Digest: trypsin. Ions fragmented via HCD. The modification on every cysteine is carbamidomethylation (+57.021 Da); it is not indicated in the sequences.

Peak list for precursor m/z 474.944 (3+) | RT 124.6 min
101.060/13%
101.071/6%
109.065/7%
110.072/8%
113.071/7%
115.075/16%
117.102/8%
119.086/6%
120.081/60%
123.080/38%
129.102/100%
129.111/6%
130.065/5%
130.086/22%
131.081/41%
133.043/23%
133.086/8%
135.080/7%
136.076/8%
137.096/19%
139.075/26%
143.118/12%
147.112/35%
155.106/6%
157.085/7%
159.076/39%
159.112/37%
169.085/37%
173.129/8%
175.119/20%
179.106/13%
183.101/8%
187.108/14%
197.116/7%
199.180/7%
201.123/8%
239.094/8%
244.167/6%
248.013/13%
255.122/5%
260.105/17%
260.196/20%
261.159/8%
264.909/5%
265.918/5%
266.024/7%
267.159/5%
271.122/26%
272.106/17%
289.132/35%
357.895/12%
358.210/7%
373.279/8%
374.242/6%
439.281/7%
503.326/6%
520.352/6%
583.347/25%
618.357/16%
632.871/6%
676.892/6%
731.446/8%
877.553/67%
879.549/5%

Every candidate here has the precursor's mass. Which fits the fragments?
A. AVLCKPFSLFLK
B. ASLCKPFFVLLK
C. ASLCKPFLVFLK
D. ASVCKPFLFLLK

D (ASVCKPFLFLLK).

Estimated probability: 0.99
Assigned peaks:
immonium F	120.081
y(1)-H2O	129.102
y(1)-NH3	130.086
a(2)	131.081
immonium C(cam)	133.043
y(1)	147.112
b(2)	159.076
y(2)	260.196
PFL internal	358.210
y(3)	373.279
LFL internal	374.242
y(7)^2+	439.281
y(8)^2+	503.326
y(4)	520.352
y(9)^2+	583.347
y(10)^2+	632.871
PFLFLL internal	731.446
y(7)	877.553